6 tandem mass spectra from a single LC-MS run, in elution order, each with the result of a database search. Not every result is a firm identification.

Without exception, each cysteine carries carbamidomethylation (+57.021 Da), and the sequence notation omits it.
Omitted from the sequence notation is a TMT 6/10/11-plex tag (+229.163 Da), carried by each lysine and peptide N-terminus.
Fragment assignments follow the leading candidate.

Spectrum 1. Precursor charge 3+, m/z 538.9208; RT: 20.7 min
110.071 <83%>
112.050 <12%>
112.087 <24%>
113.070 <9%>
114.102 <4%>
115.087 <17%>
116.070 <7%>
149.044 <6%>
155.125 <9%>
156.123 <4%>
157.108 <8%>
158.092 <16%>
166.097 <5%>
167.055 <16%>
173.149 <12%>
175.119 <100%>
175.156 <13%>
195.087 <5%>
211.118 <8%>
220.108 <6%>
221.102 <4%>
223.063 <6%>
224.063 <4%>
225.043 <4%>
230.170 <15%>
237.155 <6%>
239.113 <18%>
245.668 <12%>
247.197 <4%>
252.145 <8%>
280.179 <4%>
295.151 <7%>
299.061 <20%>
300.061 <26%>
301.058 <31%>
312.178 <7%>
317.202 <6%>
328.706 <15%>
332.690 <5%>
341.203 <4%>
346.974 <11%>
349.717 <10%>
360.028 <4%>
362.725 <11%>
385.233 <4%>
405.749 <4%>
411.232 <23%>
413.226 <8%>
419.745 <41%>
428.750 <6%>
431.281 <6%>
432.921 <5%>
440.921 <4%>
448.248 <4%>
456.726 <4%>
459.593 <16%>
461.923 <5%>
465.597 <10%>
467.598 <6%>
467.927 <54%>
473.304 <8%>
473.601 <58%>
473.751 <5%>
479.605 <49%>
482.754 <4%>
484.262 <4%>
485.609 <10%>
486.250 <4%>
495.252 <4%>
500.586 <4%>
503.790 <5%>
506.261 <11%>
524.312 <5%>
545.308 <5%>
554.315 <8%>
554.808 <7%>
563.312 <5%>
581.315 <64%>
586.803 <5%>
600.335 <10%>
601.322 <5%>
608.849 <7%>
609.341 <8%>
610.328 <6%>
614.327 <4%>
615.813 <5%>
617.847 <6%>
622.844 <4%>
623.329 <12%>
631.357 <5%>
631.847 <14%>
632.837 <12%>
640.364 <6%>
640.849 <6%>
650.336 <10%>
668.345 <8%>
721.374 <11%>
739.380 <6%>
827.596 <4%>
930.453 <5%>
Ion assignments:
175.12 y1
110.07 immonium H
581.32 y5
112.09 immonium R-17
158.09 y1-17
230.17 tag ion
506.26 precursor-98^3+
721.37 y7-98
349.72 b4-98^2+
650.34 y6-98
157.11 y1-18
473.30 b2
413.23 y3
312.18 y2
295.15 y2-17
317.20 b1
237.16 b2^2+
385.23 b5-98^2+
484.26 y4
Putative peptide: SRS(ph)RAS(ph)PATHR
P(correct): 98%
Calculated mass: 1613.7392 Da
Cleavages seen: 7 of 10
Protein's organism: Homo sapiens
Residues the ladder does not order: S3-S6

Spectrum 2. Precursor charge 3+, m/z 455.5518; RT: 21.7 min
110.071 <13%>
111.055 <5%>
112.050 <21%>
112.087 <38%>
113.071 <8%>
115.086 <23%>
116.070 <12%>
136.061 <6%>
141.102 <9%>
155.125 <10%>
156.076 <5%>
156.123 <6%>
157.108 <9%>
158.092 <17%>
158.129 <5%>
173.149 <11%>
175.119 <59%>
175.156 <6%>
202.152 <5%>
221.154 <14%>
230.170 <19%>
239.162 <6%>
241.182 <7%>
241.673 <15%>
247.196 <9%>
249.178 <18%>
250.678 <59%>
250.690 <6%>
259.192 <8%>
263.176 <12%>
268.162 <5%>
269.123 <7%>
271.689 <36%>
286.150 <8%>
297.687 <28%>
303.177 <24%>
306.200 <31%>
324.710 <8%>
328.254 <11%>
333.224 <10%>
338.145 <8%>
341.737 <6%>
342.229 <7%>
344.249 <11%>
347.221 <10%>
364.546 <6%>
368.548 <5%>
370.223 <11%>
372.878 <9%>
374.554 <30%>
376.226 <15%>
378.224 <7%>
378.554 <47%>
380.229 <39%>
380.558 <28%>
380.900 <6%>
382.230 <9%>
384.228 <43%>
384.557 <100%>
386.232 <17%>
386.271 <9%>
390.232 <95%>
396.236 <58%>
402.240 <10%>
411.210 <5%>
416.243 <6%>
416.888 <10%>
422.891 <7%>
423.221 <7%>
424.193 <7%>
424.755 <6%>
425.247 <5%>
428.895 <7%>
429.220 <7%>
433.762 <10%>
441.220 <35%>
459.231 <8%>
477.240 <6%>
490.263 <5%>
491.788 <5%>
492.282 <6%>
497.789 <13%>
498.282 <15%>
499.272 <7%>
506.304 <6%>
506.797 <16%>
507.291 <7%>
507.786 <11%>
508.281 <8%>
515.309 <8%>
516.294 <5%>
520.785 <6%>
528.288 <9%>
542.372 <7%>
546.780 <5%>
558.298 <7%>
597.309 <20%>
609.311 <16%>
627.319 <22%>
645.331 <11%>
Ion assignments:
175.12 y1
112.09 immonium R-17
271.69 b2^2+
306.20 b3-98^2+
303.18 y2
230.17 tag ion
158.09 y1-17
263.18 b2-17^2+
386.27 b1
157.11 y1-18
459.23 y4-98
286.15 y2-17
558.30 y5-98
422.89 precursor-98^3+
542.37 b2
546.78 b7-98^2+
Putative peptide: RRS(ph)VSS(ph)QR
P(correct): 85%
Also possible: RRS(ph)VS(ph)SQR (15%)
Calculated mass: 1363.6326 Da
Cleavages seen: 4 of 7
Protein's organism: Homo sapiens
Residues the ladder does not order: S3-S6

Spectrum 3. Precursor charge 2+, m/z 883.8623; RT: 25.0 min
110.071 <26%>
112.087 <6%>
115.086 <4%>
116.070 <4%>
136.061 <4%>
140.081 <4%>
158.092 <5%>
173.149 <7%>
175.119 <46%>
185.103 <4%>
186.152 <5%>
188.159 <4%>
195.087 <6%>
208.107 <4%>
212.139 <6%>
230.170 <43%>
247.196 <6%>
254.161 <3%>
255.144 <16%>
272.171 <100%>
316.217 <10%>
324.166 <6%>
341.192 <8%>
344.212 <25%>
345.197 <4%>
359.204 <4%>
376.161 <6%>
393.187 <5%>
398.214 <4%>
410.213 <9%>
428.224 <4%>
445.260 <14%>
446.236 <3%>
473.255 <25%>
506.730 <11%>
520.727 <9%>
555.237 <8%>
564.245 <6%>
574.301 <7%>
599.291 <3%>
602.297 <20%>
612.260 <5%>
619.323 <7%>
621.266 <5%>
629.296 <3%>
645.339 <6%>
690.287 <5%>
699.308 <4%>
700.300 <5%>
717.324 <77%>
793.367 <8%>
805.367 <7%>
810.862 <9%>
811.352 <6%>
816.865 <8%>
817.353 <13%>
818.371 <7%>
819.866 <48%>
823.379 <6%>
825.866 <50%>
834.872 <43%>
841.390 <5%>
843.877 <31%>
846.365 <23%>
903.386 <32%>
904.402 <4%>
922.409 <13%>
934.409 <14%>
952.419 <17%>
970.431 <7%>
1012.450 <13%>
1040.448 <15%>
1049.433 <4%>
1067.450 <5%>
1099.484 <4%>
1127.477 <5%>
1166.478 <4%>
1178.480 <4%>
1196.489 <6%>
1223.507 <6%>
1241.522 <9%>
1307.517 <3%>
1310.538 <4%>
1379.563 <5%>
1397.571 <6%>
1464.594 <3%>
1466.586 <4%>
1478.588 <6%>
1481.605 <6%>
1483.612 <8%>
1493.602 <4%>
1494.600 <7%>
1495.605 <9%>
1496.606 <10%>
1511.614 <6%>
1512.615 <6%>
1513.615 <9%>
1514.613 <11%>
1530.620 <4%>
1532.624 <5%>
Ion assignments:
272.17 y2
717.32 b4
175.12 y1
834.87 precursor-98^2+
230.17 tag ion
903.39 b6
110.07 immonium H
344.21 b1
473.26 b2
846.37 b5
602.30 b3
952.42 y9-98
255.14 y2-17
1040.45 b7
445.26 a2
1012.45 a7
316.22 a1
520.73 b7^2+
1241.52 b9
555.24 b8-18^2+
341.19 y3-98
574.30 a3
818.37 a5
1223.51 b9-18
112.09 immonium R-17
823.38 y8-98
195.09 int. GH
564.25 b8^2+
1196.49 y11-98
1397.57 b11-98
621.27 b9^2+
158.09 y1-17
612.26 b9-18^2+
1067.45 y10-98
1127.48 b8
700.30 b4-17
428.22 y4-98
699.31 b4-18
1310.54 b10-18
1099.48 a8
254.16 y2-18
629.30 y6-98
Putative peptide: NEEDEGHSNSS(ph)PR
P(correct): 90%
Also possible: NEEDEGHSNS(ph)SPR (10%)
Calculated mass: 1765.7107 Da
Cleavages seen: 11 of 12
Protein's organism: Homo sapiens
Residues the ladder does not order: S10-S11

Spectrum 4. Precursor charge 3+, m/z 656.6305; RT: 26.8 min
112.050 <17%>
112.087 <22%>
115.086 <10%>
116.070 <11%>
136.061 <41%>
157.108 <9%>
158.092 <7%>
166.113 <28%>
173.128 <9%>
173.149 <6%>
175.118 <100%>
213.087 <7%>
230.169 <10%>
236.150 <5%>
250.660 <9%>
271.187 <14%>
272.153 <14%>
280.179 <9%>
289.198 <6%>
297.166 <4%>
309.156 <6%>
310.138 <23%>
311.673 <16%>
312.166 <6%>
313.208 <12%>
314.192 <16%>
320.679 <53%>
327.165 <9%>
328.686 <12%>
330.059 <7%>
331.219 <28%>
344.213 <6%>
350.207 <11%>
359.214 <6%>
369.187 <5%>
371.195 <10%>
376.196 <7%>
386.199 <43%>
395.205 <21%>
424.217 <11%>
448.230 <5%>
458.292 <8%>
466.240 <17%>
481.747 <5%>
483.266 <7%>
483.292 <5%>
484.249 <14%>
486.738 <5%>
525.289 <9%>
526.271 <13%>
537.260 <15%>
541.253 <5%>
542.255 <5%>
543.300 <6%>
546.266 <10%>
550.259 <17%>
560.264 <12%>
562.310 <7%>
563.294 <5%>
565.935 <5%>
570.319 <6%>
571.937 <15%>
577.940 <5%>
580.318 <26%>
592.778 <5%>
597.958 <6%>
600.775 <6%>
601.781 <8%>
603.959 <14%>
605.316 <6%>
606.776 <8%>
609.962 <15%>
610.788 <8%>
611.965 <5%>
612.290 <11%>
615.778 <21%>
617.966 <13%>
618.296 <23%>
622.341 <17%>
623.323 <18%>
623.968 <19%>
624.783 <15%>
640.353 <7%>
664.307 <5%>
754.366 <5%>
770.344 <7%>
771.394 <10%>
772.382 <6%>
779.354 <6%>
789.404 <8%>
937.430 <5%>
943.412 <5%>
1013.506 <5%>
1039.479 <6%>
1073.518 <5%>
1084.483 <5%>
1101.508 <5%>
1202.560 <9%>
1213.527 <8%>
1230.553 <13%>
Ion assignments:
175.12 y1
320.68 y5^2+
386.20 b5-18^2+
331.22 y2
166.11 y2^2+
310.14 int. PPD
112.09 immonium R-17
395.21 b5^2+
615.78 b10-98^2+
623.97 precursor-98^3+
623.32 y5-17
466.24 int. PPDR
622.34 y5-18
311.67 y5-18^2+
314.19 y2-17
272.15 y4^2+
526.27 y4-17
1230.55 b10-98
328.69 b4-18^2+
313.21 y2-18
230.17 tag ion
771.39 b5-18
250.66 b2^2+
525.29 y4-18
157.11 y1-18
789.40 b5
770.34 b13-98^2+
376.20 y6-18^2+
158.09 y1-17
213.09 int. PD
640.35 y5
772.38 b5-17
570.32 b3-17
543.30 y4
312.17 y5-17^2+
344.21 b1
486.74 b8-98^2+
541.25 y10-98^2+
1101.51 b9-98
369.19 int. PDR
664.31 b11-98^2+
483.29 b2-17
Putative peptide: NRSSDGGS(ph)EEPPDRR
P(correct): 75%
Also possible: NRSS(ph)DGGSEEPPDRR (20%)
Protein's organism: Homo sapiens

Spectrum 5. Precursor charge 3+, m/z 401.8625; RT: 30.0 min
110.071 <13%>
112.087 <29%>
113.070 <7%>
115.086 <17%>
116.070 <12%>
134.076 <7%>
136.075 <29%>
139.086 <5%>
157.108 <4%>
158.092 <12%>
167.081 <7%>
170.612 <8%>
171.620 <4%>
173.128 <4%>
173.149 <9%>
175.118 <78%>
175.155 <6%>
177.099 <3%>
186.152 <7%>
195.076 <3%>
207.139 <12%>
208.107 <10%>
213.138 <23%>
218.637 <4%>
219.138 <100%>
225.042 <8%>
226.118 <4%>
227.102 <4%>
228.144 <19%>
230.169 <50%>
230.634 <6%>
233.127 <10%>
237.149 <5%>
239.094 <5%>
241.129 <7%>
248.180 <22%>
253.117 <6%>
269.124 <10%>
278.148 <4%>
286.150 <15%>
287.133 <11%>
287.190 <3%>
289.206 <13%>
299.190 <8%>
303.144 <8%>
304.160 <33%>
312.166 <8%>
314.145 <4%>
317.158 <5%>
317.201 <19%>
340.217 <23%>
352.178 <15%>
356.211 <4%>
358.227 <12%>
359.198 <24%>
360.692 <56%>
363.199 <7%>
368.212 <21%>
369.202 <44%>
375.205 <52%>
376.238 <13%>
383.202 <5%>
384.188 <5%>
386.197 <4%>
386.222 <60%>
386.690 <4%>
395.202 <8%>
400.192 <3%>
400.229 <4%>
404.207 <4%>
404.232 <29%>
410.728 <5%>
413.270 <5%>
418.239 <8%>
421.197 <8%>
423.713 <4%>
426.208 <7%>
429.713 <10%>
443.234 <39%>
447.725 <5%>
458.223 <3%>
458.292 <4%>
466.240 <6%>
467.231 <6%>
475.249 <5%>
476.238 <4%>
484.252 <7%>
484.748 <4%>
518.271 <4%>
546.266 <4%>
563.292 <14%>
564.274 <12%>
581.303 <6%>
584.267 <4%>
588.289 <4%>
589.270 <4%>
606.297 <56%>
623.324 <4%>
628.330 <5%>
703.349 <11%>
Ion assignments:
175.12 y1
386.22 b2-98
606.30 y4-17
360.69 y5^2+
230.17 tag ion
369.20 precursor-98^3+
443.23 y3-17
304.16 y2
136.08 immonium Y
112.09 immonium R-17
317.20 b1
286.15 y2-18
352.18 y5-17^2+
289.21 a1
158.09 y1-17
703.35 y5-17
287.13 y2-17
312.17 y4^2+
395.20 y6-98^2+
230.63 y3^2+
466.24 b6-98^2+
623.32 y4
546.27 int. PYRE
157.11 y1-18
Putative peptide: SS(ph)PYRER
P(correct): 98%
Calculated mass: 1202.5648 Da
Cleavages seen: 6 of 6
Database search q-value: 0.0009
Protein's organism: Homo sapiens
Residues the ladder does not order: none

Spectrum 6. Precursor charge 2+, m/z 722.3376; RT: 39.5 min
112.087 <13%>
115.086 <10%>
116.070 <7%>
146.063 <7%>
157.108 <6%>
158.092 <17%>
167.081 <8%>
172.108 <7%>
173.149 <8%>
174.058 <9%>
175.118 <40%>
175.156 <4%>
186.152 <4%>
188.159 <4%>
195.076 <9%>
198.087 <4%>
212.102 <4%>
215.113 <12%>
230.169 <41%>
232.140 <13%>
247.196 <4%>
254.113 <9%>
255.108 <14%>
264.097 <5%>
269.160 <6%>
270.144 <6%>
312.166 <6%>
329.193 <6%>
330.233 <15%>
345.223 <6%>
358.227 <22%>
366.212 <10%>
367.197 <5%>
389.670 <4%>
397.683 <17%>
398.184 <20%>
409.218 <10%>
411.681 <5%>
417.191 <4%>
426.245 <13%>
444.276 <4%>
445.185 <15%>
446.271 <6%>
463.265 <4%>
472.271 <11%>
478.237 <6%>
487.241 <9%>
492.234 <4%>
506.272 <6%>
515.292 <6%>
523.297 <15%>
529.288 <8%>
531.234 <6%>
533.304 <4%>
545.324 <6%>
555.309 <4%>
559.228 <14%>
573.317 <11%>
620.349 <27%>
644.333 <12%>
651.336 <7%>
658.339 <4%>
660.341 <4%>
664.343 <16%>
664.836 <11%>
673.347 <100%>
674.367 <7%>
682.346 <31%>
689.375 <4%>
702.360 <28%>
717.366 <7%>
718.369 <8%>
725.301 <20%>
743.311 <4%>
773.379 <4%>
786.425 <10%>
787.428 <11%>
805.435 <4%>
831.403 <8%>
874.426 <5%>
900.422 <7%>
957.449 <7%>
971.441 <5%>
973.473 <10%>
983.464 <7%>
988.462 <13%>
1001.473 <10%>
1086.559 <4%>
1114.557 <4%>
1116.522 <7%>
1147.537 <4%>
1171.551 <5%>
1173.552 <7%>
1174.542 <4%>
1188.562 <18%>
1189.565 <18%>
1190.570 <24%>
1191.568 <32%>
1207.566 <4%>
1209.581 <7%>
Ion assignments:
673.35 precursor-98^2+
230.17 tag ion
175.12 y1
702.36 b4
358.23 b1
158.09 y1-17
330.23 a1
988.46 y9-98
112.09 immonium R-17
232.14 y2
644.33 y6-98
215.11 y2-17
472.27 b2
573.32 b3
1001.47 b7-98
831.40 b5
674.37 a4
900.42 b6-98
515.29 y5-98
157.11 y1-18
446.27 y4
545.32 a3
345.22 y3
874.43 y8-98
444.28 a2
555.31 b3-18
773.38 y7-98
1114.56 b8-98
Putative peptide: QNTEES(ph)TIGR
P(correct): 98%
Calculated mass: 1442.6605 Da
Cleavages seen: 9 of 9
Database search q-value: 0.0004
Protein's organism: Homo sapiens
Residues the ladder does not order: none

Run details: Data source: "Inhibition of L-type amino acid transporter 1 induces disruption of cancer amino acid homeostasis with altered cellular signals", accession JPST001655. Sample: Homo sapiens. Experimental condition: material: biliary tract cancer cells; strain: KKU-100; time: 15 min; extract: Fe(III)-IMAC phosphopeptide enrichment. The proteins underwent trypsin digestion. The experiment used Q Exactive as its mass spectrometer.